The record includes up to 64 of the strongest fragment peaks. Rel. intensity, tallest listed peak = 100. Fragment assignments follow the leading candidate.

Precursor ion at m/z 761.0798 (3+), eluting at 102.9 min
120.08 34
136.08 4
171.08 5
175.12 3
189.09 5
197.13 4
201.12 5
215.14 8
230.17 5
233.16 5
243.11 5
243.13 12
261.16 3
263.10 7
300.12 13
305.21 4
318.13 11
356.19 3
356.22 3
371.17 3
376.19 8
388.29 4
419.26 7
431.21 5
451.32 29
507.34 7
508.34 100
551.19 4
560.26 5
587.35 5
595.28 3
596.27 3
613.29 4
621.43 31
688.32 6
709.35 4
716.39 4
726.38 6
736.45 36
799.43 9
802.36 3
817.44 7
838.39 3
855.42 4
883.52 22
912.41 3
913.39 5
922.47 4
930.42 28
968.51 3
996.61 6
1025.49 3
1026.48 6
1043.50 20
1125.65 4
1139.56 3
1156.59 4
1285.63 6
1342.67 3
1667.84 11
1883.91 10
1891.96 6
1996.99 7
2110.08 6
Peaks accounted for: {"imm(F)": 120.08, "b2-H2O": 171.08, "b2": 189.09, "int EI-CO": 215.14, "int LF-CO": 233.16, "int NQ": 243.11, "int EI": 243.13, "int LF": 261.16, "int FD": 263.10, "b3-H2O": 300.12, "tag ion": 305.21, "b3": 318.13, "int NQL": 356.19, "int LLE": 356.22, "int GANQ": 371.17, "int LFD": 376.19, "b4": 431.21, "y1": 451.32, "y2": 508.34, "b5": 560.26, "y3": 621.43, "b7": 688.32, "y4": 736.45, "b8": 802.36, "y5": 883.52, "b9-H2O": 912.41, "b9-NH3": 913.39, "b9": 930.42, "y6": 996.61, "b10-H2O": 1025.49, "b10-NH3": 1026.48, "b10": 1043.50, "y7": 1125.65, "b11-NH3": 1139.56, "b11": 1156.59, "b12": 1285.63}
Match: TSEIEGANQLLELFDLGK[TMTpro]
Match confidence: 0.99
Alternatives: n/a
PTMs: a TMTpro tag on K18 | Monoisotopic mass: 2280.2174 Da | Order not shown by the fragments: T1-S2, G6-A7

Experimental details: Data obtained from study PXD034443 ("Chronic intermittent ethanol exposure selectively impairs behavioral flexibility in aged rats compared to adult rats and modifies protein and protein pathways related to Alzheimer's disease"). The sample was sourced from Rattus norvegicus. Experimental condition: material: hippocampus; time: young adult (8 weeks old at start); tmt mix: ethanol gavage and water gavage rats; fraction: 24. The sample was digested using trypsin. The data come from Q Exactive HF.